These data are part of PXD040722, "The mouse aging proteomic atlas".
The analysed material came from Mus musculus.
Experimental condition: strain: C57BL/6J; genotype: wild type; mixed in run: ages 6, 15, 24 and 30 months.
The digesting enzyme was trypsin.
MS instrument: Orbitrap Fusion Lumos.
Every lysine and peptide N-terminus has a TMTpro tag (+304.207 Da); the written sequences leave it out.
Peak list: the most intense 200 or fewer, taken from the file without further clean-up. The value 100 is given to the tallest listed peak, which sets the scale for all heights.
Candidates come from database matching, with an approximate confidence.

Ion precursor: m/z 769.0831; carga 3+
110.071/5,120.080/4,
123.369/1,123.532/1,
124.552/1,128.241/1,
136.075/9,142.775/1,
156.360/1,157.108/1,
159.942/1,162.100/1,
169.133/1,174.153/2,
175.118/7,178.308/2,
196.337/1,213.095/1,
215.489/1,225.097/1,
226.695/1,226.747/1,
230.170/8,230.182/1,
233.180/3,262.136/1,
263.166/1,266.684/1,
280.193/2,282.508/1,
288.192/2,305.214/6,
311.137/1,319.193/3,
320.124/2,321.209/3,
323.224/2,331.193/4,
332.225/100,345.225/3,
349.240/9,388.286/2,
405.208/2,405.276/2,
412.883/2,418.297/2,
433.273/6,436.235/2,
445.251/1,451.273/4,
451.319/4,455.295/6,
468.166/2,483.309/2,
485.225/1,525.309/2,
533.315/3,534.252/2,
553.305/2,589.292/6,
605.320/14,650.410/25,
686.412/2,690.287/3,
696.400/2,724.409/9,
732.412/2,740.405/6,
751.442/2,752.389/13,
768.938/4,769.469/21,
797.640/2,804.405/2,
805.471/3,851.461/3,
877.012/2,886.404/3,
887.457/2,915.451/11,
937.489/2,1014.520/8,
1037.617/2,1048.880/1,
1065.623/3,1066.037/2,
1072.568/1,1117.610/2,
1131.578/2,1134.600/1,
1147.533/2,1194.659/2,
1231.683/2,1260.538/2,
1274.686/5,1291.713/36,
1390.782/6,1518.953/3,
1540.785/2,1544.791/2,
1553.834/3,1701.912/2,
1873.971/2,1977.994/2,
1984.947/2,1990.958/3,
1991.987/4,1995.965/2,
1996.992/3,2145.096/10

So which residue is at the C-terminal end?
That is arginine (R).

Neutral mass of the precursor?
Result 2304.227 Da; calc: (m/z − 1.00728) × 3.

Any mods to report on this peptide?
No.

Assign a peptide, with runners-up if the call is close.
QGDFYVPEVKETER (firm)

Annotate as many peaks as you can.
[(120.080, "F immonium"), (136.075, "Y immonium"), (157.108, "y1-H2O"), (175.118, "y1"), (305.214, "cleaved tag"), (320.124, "internal GDF"), (405.208, "y3"), (405.276, "a1"), (433.273, "b1"), (533.315, "y6++"), (534.252, "y4"), (605.320, "b3"), (752.389, "b4"), (887.457, "a5"), (915.451, "b5"), (1014.520, "b6"), (1065.623, "y6"), (1194.659, "y7"), (1274.686, "y8-NH3"), (1291.713, "y8"), (1390.782, "y9"), (1553.834, "y10")]